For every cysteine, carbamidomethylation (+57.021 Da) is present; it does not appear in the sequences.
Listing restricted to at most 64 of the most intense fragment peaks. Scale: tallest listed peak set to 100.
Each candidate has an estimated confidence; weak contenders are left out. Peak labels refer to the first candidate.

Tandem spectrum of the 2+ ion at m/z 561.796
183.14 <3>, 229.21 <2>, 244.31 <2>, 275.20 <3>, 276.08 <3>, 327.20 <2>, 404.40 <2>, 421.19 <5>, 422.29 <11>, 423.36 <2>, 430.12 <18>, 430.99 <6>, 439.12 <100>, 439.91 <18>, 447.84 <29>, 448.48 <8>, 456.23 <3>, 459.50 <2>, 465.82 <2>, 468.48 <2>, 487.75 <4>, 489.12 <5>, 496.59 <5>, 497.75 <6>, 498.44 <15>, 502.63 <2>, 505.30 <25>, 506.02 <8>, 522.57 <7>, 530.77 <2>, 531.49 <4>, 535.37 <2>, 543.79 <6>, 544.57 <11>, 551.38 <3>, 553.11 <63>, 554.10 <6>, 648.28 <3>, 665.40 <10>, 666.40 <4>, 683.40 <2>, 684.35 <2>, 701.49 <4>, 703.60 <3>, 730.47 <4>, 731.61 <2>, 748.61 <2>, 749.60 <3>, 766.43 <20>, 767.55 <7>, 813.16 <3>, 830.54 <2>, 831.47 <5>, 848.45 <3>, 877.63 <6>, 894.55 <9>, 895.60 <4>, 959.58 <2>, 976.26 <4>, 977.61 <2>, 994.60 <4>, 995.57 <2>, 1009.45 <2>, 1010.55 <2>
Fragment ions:
y(2) 275.20
y(3) 422.29
y(4) 551.38
y(5) 665.40
y(6) 766.43
y(7) 894.55
y(7)++ 447.84
y(8)++ 505.30
b(2) 229.21
b(6) 701.49
b(7) 848.45
y(5)-NH3 648.28
y(7)-H2O++ 439.12
b(7)-H2O 830.54
b(7)-NH3 831.47
precursor-H2O++ 553.11
y(3) isotope 423.36
y(5) isotope 666.40
y(6) isotope 767.55
y(7) isotope 895.60
Best match: LDQTNEFKK [0.99]
Bond coverage: 7 of 8
Species: Rhizobium leguminosarum

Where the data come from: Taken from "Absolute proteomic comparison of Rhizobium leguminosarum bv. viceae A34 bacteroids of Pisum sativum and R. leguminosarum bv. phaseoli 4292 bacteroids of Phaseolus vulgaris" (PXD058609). Bacteroid proteomes of near isogenic Rhizobium leguminosarum strains were compared between pea nodules (bv. viciae A34) and common bean nodules (bv. phaseoli 4292). Absolute protein abundance was measured with a Hi3 spike-in standard, using three biological replicates each run three times. Recorded for this sample: material: root nodule bacteroids. Digestion enzyme: trypsin. Acquisition details: instrument LTQ Orbitrap, fragmentation CID. Fragments were measured at unit resolution, so match them within 0.5 m/z.